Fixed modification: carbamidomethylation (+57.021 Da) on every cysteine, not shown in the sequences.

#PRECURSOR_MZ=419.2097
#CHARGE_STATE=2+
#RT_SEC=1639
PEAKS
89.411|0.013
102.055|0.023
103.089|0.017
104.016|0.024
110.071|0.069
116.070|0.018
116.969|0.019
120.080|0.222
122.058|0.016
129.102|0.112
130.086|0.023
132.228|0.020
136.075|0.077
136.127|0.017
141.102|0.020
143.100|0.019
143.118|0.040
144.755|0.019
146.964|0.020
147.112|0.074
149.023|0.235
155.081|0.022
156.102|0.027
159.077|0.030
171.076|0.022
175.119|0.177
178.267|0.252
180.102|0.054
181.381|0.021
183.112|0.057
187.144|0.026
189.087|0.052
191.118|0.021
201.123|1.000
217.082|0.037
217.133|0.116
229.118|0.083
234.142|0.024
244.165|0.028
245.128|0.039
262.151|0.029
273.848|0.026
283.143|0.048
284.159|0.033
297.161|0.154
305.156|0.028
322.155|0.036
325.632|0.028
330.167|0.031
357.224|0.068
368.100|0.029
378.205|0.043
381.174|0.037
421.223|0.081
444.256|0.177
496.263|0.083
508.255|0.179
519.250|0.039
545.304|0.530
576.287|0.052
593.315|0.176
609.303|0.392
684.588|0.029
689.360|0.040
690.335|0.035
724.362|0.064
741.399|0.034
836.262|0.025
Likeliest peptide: DLTSVM(+15.99)R (prob. 99%)
Modified residues: oxidation on M6
Error: -1.6 ppm
Explained intensity: 49%
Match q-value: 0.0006
From protein: Spectrin beta chain (SPTBN1, A0A2I3M122)
Residues: 669-675
Peaks accounted for: y1 (175.119); a2 (201.123); b2 (229.118); y5++ (305.156); y2 (322.155); b3 (330.167); y3-CH4SO (357.224); y3 (421.223); y4-CH4SO (444.256); y4 (508.255); y5-CH4SO (545.304); y5 (609.303)

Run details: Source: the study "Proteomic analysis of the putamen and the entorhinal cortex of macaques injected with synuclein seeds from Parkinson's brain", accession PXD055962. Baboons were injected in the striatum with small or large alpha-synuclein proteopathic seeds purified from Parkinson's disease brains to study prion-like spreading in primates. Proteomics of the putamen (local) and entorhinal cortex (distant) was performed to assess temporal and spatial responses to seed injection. Experimental condition: organism: Papio (baboon). Digestion enzyme: trypsin. MS instrument: Orbitrap Fusion Lumos | fragmentation: HCD.